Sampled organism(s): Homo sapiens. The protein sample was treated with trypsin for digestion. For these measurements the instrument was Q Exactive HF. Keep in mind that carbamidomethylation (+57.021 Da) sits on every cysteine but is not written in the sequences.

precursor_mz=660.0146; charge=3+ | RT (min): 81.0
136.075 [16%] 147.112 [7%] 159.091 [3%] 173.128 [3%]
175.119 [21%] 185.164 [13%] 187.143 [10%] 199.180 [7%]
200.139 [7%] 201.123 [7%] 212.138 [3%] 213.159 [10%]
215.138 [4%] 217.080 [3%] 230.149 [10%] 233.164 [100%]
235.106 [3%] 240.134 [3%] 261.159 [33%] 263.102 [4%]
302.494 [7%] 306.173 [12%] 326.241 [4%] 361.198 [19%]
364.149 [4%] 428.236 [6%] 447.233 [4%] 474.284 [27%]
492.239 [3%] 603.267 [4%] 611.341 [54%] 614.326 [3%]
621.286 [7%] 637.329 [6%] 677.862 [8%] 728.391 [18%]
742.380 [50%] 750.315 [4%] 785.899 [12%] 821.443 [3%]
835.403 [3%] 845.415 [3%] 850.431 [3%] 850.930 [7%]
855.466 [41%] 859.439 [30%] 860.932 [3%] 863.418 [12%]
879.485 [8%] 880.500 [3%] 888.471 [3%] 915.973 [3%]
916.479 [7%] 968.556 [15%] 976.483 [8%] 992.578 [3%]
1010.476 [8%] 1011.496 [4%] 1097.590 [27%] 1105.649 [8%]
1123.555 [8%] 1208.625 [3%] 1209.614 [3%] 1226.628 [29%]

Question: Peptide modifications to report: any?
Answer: No modification to report.

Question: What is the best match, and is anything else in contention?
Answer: FLFDTKEEILMHLWR
Probability: 99%

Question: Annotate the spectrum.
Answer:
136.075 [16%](unknown) 147.112 [7%](unknown) 159.091 [3%](imm. W) 173.128 [3%](unknown)
175.119 [21%](y1) 185.164 [13%](unknown) 187.143 [10%](unknown) 199.180 [7%](unknown)
200.139 [7%](unknown) 201.123 [7%](unknown) 212.138 [3%](int(TK-H2O)) 213.159 [10%](unknown)
215.138 [4%](unknown) 217.080 [3%](int(DT)) 230.149 [10%](int(TK)) 233.164 [100%](a2)
235.106 [3%](int(FD-CO)) 240.134 [3%](unknown) 261.159 [33%](b2) 263.102 [4%](int(FD))
302.494 [7%](unknown) 306.173 [12%](y4^2) 326.241 [4%](unknown) 361.198 [19%](y2)
364.149 [4%](int(FDT)) 428.236 [6%](y6^2) 447.233 [4%](unknown) 474.284 [27%](y3)
492.239 [3%](unknown) 603.267 [4%](unknown) 611.341 [54%](y4) 614.326 [3%](unknown)
621.286 [7%](unknown) 637.329 [6%](unknown) 677.862 [8%](y10^2) 728.391 [18%](y11^2)
742.380 [50%](y5) 750.315 [4%](unknown) 785.899 [12%](y12^2) 821.443 [3%](unknown)
835.403 [3%](unknown) 845.415 [3%](unknown) 850.431 [3%](y13-H2O^2) 850.930 [7%](y13-NH3^2)
855.466 [41%](y6) 859.439 [30%](y13^2) 860.932 [3%](unknown) 863.418 [12%](b7-H2O)
879.485 [8%](unknown) 880.500 [3%](unknown) 888.471 [3%](unknown) 915.973 [3%](y14^2)
916.479 [7%](y14^2+i) 968.556 [15%](y7) 976.483 [8%](unknown) 992.578 [3%](unknown)
1010.476 [8%](b8) 1011.496 [4%](unknown) 1097.590 [27%](y8) 1105.649 [8%](unknown)
1123.555 [8%](b9) 1208.625 [3%](y9-H2O) 1209.614 [3%](y9-NH3) 1226.628 [29%](y9)

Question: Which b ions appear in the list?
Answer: b2, b8 and b9.